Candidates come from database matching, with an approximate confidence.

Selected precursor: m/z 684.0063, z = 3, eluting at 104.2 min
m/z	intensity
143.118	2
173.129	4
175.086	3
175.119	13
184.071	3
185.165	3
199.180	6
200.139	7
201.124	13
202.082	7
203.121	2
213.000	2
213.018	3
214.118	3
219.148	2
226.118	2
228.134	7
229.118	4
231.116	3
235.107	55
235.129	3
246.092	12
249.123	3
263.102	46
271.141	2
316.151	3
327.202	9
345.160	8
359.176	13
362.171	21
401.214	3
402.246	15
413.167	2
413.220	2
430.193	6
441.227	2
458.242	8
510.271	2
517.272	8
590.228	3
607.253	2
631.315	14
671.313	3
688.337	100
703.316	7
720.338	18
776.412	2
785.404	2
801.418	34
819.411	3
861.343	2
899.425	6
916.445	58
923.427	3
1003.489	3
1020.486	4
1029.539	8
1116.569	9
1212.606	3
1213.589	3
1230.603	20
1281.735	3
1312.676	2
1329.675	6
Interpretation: DFVMNLVNSLDIGNDNIR with an M+1 precursor
Confidence: fairly confident, 90%
Modifications: none; Backbone bonds with an ion: 14 of 17
What each peak is: 175.119 is y1, 402.246 is y3, 517.272 is y4, 631.315 is y5, 688.337 is y6, 801.418 is y7, 401.214 is y7^2+, 916.445 is y8, 1029.539 is y9, 1116.569 is y10, 1230.603 is y11, 1329.675 is y12, 263.102 is b2, 362.171 is b3, 607.253 is b5, 720.338 is b6, 819.411 is b7, 1020.486 is b9, 671.313 is y6-17, 899.425 is y8-17, 1212.606 is y11-18, 1213.589 is y11-17, 590.228 is b5-17, 703.316 is b6-17, 235.107 is a2, 173.129 is internal SL-28, 184.071 is internal NS-18, 200.139 is internal NL-28, 201.124 is internal SL, 202.082 is internal NS, 203.121 is internal VM-28, 214.118 is internal VN, 228.134 is internal NL, 229.118 is internal LD, 231.116 is internal VM, 246.092 is internal MN, 316.151 is internal SLD, 327.202 is internal NLV, 345.160 is internal VMN, 359.176 is internal MNL, 430.193 is internal NSLD, 458.242 is internal VMNL

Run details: The sample is from Homo sapiens. Sample details: material: lung tissue; clinical group: adjacent non-malignant lung tissue; method: nanoLC-MS/MS, Q Exactive Plus, data-dependent, label-free. Digested with trypsin. The technique used to fragment the peptides was HCD.